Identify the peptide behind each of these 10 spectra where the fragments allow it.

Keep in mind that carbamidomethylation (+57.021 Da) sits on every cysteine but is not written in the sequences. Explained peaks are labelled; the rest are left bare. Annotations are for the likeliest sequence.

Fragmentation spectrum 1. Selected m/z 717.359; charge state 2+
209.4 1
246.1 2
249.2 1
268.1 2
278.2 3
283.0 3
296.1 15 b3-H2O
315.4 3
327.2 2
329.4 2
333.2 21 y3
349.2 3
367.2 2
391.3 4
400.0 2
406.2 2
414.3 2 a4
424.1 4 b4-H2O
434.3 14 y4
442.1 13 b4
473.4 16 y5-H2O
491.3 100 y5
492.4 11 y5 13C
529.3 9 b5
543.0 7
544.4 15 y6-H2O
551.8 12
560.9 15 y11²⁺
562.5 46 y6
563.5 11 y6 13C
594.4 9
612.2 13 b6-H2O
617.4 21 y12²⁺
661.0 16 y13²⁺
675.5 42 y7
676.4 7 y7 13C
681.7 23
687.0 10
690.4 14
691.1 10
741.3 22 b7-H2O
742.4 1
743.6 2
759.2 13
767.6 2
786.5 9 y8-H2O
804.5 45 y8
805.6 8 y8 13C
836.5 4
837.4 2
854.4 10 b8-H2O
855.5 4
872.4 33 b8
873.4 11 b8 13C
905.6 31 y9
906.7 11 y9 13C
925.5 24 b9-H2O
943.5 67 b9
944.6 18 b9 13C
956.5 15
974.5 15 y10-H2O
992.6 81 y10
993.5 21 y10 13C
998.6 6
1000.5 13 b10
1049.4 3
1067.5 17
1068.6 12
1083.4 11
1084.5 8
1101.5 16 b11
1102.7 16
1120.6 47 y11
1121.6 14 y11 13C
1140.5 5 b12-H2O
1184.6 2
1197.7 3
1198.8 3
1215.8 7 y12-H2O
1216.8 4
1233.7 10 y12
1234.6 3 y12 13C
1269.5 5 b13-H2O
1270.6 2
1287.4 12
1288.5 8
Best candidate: [+42.0106]-ASIQSTEIAGTGEK
Est. probability: 0.85
Alternatives: anything else, probability 0.15

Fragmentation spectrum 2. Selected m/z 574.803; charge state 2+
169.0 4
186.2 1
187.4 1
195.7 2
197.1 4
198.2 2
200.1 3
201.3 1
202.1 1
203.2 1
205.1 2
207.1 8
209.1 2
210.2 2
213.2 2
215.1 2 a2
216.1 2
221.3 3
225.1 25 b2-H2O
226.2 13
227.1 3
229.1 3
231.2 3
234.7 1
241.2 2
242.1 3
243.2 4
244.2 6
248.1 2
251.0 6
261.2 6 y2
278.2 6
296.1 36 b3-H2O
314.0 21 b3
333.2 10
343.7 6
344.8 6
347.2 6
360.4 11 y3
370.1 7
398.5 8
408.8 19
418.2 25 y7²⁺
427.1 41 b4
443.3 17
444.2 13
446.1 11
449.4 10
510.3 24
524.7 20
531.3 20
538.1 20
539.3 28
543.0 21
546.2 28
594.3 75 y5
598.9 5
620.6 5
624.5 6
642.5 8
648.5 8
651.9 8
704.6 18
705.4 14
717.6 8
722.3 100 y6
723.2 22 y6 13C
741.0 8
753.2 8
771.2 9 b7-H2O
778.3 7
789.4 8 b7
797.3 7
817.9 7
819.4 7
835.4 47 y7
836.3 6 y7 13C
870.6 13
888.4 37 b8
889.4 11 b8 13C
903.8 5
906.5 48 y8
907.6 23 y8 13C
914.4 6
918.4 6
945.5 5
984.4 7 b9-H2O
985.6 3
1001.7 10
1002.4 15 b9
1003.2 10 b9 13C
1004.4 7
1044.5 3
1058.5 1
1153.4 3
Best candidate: [+42.0106]-LSAIQSM[+15.9949]VNK
Est. probability: 0.90
Alternatives: n/a

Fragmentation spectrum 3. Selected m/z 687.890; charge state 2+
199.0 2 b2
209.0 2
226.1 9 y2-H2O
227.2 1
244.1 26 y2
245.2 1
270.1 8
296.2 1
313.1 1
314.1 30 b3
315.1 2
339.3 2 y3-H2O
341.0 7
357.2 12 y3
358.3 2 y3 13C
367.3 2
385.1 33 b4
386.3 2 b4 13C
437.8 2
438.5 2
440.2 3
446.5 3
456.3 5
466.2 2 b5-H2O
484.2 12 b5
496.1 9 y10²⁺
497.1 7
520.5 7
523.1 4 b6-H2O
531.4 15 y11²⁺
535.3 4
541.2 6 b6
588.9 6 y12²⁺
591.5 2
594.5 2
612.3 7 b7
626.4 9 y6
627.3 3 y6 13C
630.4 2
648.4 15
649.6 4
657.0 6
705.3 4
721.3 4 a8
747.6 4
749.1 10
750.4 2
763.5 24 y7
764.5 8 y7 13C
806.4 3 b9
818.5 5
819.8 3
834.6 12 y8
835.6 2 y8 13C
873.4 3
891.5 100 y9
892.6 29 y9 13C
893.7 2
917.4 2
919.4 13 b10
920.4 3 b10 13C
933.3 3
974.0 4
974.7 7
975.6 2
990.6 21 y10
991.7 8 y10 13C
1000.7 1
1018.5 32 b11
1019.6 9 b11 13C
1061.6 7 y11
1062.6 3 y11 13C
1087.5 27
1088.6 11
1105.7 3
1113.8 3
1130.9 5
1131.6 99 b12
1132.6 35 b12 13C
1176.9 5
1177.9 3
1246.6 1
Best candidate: [+26.0157]-TADAVGAHGIVIPK
Est. probability: 0.90
Alternatives: n/a

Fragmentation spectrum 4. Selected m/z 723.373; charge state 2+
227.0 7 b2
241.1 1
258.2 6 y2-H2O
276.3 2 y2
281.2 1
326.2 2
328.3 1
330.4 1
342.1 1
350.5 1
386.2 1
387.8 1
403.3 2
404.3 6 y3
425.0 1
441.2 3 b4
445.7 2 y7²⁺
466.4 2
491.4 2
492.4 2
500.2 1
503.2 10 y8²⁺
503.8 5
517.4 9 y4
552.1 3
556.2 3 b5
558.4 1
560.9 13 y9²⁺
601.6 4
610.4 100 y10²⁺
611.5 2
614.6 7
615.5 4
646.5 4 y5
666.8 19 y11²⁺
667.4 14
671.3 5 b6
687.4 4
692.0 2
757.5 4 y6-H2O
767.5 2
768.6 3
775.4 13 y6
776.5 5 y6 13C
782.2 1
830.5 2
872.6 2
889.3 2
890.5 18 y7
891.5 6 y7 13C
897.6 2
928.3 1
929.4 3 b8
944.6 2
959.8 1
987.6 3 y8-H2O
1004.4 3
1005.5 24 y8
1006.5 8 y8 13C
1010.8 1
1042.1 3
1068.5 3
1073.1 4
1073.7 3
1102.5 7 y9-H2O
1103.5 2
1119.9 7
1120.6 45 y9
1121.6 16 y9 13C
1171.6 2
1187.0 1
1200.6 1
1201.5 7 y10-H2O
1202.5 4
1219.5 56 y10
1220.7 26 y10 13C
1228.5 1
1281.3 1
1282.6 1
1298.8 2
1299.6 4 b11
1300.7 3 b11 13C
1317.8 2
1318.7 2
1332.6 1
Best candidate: ILVDDDEELKQ[+0.9840]K
Est. probability: 0.98
Alternatives: n/a

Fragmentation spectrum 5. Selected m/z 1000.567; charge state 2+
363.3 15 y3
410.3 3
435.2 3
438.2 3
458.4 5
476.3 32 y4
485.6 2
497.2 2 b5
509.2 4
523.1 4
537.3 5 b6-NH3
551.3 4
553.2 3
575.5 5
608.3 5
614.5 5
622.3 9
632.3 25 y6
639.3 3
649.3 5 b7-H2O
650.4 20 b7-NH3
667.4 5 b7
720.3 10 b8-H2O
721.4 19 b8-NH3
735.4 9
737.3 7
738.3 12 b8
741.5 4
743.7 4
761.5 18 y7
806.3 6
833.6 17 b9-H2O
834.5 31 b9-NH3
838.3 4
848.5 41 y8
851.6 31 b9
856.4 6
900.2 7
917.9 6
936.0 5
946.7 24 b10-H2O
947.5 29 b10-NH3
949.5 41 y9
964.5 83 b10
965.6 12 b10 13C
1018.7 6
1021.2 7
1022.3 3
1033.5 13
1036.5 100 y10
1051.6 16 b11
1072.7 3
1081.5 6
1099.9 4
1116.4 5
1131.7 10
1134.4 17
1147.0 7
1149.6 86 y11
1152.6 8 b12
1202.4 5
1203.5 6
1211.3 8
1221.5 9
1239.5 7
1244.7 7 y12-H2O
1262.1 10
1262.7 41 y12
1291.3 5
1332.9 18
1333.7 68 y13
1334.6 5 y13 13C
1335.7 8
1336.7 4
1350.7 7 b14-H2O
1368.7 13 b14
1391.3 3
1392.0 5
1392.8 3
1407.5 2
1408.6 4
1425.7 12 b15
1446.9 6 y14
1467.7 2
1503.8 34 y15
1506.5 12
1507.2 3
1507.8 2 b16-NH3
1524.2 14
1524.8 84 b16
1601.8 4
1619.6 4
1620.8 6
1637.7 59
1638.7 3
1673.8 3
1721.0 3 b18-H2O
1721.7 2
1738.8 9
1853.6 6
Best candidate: VLNGLGIAIISTSQ[+0.9840]GVLTDK
Est. probability: 0.99
Alternatives: n/a

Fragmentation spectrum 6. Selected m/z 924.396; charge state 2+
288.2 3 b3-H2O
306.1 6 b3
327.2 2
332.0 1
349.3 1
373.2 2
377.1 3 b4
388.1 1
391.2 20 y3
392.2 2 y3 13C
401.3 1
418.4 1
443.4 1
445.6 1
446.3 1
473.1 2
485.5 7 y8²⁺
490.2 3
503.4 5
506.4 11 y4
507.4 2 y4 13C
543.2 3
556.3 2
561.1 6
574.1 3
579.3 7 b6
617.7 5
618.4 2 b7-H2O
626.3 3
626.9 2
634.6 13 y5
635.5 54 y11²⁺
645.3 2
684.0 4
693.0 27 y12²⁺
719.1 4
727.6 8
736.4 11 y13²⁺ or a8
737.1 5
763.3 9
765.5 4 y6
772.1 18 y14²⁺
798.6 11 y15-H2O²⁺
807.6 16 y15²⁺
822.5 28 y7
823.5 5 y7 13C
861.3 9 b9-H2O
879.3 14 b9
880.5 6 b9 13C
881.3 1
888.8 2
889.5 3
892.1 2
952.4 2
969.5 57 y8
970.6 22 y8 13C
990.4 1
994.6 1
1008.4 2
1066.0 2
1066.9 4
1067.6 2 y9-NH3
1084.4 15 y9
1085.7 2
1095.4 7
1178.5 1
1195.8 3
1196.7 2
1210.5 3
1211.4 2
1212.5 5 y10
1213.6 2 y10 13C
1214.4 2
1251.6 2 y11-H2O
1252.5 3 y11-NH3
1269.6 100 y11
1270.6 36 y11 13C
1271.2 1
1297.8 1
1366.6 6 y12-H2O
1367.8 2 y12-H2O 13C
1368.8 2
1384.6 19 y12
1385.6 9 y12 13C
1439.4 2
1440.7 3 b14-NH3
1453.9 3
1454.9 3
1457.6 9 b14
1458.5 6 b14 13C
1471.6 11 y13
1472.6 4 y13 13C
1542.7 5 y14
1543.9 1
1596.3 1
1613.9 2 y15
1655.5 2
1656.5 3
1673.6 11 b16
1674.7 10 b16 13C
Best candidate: SFAASN[+0.9840]GQDFGMKDTDR
Est. probability: 0.99
Alternatives: n/a

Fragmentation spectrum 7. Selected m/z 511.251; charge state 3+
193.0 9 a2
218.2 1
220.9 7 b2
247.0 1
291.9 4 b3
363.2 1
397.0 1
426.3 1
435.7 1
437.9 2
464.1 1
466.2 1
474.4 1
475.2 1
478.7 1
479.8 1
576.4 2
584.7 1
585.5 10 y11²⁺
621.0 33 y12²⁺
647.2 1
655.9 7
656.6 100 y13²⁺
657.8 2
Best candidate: GYAAEGIHGDLTQ[+0.9840]AK
Est. probability: 0.80
Alternatives: anything else, probability 0.20

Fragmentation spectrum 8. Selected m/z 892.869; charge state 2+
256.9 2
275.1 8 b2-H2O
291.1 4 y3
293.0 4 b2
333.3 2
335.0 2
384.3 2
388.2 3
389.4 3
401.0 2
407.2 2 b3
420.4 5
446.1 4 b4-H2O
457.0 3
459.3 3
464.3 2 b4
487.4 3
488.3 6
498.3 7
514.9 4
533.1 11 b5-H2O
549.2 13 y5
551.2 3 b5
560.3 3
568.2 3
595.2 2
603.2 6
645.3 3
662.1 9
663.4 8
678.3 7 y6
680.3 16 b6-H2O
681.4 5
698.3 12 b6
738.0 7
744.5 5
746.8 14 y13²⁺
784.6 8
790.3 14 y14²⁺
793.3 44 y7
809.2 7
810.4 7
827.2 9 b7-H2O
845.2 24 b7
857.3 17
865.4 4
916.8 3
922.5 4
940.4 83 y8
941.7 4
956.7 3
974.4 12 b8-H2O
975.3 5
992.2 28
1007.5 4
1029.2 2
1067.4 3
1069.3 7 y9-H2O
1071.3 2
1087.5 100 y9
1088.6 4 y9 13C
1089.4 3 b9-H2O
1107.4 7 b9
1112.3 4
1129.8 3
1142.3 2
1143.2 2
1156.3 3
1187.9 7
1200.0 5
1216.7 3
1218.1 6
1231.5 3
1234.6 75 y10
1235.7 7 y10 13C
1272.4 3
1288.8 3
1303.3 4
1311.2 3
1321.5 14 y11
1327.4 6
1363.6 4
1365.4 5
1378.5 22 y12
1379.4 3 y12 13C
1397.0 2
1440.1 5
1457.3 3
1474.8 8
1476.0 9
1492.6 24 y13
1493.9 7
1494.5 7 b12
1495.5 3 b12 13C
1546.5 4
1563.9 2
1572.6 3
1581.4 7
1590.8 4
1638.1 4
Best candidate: [+42.0106]-YSNGSFFFDEEESGK
Est. probability: 0.80
Alternatives: anything else, probability 0.20

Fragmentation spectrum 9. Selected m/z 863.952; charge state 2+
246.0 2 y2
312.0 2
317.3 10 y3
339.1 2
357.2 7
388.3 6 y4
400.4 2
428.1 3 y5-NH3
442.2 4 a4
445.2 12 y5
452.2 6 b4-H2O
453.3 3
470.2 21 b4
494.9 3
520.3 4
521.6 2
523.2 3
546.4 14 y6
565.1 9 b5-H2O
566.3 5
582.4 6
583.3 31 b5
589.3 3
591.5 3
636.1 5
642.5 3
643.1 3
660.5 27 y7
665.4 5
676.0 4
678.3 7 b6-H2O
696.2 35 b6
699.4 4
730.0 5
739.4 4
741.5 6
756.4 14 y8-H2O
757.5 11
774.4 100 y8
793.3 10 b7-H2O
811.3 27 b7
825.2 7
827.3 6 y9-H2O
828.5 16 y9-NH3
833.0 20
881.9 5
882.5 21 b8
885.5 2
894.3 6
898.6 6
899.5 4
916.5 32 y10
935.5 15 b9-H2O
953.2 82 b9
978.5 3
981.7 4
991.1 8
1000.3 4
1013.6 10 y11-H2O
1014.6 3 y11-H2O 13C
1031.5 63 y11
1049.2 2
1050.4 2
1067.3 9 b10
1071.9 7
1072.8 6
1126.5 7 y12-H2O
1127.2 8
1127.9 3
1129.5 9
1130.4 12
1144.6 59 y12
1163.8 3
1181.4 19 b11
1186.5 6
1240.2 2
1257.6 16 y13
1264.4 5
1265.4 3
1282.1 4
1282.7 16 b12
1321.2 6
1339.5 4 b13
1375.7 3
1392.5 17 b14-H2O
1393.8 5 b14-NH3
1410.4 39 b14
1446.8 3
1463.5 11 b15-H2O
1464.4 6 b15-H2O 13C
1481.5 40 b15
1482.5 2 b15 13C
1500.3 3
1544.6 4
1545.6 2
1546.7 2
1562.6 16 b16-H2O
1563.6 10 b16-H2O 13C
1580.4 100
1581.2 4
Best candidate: [+42.0106]-LANEILDAANNTGAAVK
Est. probability: 0.85
Alternatives: anything else, probability 0.15

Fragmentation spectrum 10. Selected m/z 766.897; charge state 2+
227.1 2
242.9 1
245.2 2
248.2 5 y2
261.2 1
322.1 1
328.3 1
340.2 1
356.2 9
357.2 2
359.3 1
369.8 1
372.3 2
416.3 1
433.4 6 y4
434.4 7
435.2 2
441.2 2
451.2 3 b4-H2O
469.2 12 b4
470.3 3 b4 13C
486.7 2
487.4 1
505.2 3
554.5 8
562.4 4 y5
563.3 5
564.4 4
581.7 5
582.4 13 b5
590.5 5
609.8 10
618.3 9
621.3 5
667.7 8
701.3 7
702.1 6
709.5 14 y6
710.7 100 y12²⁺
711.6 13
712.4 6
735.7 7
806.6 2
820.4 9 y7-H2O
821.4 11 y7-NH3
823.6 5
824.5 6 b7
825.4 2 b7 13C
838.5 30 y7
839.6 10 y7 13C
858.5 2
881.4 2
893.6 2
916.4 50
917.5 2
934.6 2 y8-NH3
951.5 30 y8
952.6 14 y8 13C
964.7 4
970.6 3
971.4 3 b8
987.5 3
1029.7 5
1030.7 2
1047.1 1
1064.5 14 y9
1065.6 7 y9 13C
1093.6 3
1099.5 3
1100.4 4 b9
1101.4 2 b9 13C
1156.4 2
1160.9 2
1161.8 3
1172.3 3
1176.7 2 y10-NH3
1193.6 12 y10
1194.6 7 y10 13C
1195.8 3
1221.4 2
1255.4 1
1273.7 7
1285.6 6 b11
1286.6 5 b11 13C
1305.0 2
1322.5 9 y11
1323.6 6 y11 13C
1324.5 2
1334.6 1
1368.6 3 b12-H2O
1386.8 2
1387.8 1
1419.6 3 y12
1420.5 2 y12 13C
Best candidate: IPEELLQ[+0.9840]FEGQTK
Est. probability: 0.65
Alternatives: IPEELLQFEGQ[+0.9840]TK, probability 0.35
Localization is not certain.

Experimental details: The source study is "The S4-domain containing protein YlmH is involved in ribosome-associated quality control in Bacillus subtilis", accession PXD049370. The sample originates from Bacillus subtilis subsp. subtilis str. 168. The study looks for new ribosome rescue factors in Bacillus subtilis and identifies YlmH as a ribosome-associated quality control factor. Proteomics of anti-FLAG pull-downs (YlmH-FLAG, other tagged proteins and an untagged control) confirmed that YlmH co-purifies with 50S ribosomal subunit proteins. Protease for the digest: trypsin. Mass spectrometer used: Q Exactive Plus. Low-resolution MS/MS; allow 0.5 m/z on fragment masses.